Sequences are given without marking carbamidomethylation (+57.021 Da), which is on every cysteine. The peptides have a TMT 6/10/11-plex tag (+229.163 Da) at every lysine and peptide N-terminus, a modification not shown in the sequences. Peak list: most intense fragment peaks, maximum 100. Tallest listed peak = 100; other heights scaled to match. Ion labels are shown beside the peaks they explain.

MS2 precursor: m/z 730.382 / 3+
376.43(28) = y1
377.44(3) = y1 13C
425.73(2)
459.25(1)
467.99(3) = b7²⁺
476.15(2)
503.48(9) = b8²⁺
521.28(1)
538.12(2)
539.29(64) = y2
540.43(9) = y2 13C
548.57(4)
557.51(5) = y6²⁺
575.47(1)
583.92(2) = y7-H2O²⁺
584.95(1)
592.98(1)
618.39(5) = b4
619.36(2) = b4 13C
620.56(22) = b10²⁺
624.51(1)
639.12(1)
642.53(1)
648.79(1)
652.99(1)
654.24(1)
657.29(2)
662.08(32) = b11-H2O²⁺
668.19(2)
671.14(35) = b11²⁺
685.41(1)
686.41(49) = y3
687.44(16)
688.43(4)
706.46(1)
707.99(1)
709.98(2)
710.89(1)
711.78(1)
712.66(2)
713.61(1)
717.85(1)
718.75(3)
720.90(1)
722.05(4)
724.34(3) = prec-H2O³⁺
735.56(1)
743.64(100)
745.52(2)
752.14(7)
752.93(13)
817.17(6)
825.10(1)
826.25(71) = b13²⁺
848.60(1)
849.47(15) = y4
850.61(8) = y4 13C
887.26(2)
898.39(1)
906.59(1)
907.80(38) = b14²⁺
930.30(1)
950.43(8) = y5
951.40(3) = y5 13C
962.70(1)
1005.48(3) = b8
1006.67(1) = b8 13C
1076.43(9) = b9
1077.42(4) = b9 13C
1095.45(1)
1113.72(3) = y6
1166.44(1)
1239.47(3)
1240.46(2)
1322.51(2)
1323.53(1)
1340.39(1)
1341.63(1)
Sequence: GAFLSNDAAYTYFYK, near certain
Modifications: only the fixed ones | Elemental formula: C99[13C]8H151N19[15N]2O28 | Monoisotopic mass: 2188.1247 Da | Explained intensity: 67% | Neutral mass: 2188.124 Da | Order taken from the database: G1-L4, S5-D7

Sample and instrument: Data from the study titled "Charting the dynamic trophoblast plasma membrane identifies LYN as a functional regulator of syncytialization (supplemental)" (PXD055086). The sample was sourced from Homo sapiens. The study maps how the plasma membrane proteome of placental cytotrophoblasts changes as they fuse into syncytiotrophoblast. It uses peroxidase-catalyzed proximity biotinylation, streptavidin enrichment and quantitative proteomics across differentiation. This supplemental deposit holds a single run. Recorded for this sample: extract: streptavidin enrichment of proximity-biotinylated plasma membrane proteins. The protein sample was treated with trypsin for digestion. Instrument: Orbitrap Fusion Lumos (fragmentation by CID). Fragment tolerance: 0.5 m/z.